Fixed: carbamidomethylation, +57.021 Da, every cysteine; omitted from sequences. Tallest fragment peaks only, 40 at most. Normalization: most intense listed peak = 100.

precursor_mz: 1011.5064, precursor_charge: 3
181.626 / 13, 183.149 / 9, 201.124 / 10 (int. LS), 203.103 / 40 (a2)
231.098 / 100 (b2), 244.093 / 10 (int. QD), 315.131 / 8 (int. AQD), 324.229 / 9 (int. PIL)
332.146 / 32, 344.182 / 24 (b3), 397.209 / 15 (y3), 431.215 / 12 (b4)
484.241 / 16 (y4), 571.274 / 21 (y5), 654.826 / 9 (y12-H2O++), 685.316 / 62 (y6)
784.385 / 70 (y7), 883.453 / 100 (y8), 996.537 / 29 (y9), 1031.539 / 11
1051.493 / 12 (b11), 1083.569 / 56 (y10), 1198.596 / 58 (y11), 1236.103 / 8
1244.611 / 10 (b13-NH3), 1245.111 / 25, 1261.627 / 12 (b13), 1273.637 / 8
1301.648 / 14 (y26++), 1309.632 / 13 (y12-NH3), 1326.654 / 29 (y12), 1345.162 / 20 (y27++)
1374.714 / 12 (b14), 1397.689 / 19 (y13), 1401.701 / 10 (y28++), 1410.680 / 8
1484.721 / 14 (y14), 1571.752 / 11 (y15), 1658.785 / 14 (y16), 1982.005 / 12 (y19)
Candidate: TELSGSSSSSKPILSSSAQDSIVVNSSSYK
Conf.: 99%
Other contenders: -
Mods: none; Formula: C126H210N34O52; Theoretical neutral mass: 3031.4833 Da; Bonds covered: 19 of 29; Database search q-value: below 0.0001

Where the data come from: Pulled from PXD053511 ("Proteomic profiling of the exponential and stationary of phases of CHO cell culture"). Material from Cricetulus griseus was analysed. A non-antibody-producing CHO-K1GS cell line was grown in shake flasks to compare the proteome of exponential and stationary growth phases. Cells were harvested at 96 h (exponential, n = 4 flasks) and at 168 h (stationary, n = 4 flasks) after seeding. Recorded for this sample: strain: CHO-K1GS (non-antibody producing); material: cell pellet; medium: CD FortiCHO with 4 mM L-glutamine; treatment: cycloheximide before harvest; dose: 100 µg/ml for 5 min; time: 96 h (exponential phase). Digestion was done with trypsin. Spectra from Orbitrap Eclipse, fragmentation method HCD.